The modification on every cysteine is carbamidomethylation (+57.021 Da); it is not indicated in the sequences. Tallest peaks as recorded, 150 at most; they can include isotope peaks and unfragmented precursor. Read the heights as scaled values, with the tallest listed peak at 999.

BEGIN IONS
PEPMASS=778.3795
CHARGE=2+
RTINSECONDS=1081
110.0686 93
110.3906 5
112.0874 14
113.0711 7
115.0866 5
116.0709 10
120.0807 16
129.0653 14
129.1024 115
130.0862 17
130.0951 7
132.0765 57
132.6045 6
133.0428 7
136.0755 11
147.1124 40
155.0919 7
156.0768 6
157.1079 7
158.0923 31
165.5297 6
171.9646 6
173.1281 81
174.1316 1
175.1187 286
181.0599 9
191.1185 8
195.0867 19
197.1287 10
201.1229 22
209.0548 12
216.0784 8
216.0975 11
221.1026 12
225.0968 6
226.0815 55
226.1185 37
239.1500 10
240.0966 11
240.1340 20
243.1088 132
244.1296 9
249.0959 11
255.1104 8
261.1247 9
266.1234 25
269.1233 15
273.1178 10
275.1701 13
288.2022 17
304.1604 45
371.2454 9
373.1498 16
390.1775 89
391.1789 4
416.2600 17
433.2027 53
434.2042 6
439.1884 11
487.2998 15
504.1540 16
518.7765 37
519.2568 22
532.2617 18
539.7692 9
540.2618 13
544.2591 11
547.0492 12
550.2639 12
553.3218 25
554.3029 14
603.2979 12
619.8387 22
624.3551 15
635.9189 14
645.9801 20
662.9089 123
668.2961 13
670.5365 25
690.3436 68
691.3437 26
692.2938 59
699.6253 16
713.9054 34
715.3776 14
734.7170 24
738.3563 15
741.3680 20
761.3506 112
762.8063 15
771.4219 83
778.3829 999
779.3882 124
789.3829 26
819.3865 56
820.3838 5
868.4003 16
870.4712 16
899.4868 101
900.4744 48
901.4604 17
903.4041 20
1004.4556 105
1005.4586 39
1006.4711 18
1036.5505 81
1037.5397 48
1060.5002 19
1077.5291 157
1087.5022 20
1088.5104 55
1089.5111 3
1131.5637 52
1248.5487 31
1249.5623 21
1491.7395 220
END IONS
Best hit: DKM[Oxidation]EHQFAHQLR [0.90]
Mods: oxidation on M3
Molecular formula: C66H102N22O20S
Intensity explained: 19%
Cleavages seen: 9 of 11
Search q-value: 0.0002
From protein: MICOS complex subunit MIC60 (A0A3Q0KGG3)
Measured neutral mass: 1554.744 Da
Residues whose order the peaks leave open: D1-K2, M3-E4
Peak labels:
ion	m/z
y1	175.1187
y2	288.2022
y3	416.2600
y4	553.3218
y5	624.3551
y6	771.4219
y7	899.4868
y8	1036.5505
y8^2	518.7765
b2	244.1296
y1-H2O	157.1079
y1-NH3	158.0923
b2-H2O	226.1185
b3-H2O	373.1498
b7-CH4SO	868.4003
imm(H)	110.0686
imm(R-NH3)	112.0874
imm(F)	120.0807

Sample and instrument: Sample origin: Schistosoma mansoni. Recorded for this sample: material: male posterior third (back end); time: adult, 45 days after mouse infection; sex: male. Peptides were produced with trypsin as the protease.